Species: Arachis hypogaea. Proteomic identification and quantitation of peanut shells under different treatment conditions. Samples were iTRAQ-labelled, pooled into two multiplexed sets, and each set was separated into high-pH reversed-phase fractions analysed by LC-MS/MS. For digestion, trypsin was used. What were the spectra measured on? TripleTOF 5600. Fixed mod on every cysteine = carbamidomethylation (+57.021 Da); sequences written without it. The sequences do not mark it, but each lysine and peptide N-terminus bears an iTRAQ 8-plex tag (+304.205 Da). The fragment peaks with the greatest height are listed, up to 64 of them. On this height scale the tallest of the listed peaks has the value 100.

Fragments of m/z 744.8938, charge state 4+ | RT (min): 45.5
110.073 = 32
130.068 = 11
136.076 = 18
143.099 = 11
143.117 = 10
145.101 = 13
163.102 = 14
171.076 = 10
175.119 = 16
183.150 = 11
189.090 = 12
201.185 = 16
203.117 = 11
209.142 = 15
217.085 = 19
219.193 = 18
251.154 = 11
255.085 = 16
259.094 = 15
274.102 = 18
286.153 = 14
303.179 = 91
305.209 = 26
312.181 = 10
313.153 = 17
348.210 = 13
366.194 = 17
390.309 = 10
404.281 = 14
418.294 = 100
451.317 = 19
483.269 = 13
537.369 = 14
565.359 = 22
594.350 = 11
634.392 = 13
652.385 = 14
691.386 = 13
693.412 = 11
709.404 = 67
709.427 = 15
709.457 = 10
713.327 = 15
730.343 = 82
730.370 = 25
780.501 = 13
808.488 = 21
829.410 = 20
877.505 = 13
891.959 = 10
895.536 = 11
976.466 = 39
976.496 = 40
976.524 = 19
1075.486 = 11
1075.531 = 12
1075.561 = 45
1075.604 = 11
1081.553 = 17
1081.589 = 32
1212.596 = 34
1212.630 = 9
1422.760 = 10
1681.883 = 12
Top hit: IFSGVSEGLTTGTPIHVFVPNTDQR
ID confidence: almost certain, 99%
PTMs: only the fixed ones | Calculated monoisotopic mass: 2975.5659 Da | Error: -6.7 ppm | Share of listed intensity explained: 56% | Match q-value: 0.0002
Ions assigned:
175.119  y1
303.179  y2
730.343  y6
829.410  y7
976.496  y8
1075.561  y9
1212.596  y10
1422.760  y12
1681.883  y15
891.959  y16++
418.294  b1
565.359  b2
652.385  b3
709.427  b4
808.488  b5
895.536  b6
1081.589  b8
286.153  y2-NH3
713.327  y6-NH3
634.392  b3-H2O
877.505  b6-H2O
390.309  a1
537.369  a2
274.102  internal SEG
313.153  internal PNT
483.269  internal HVFV
693.412  internal PIHVFV
110.073  imm(H)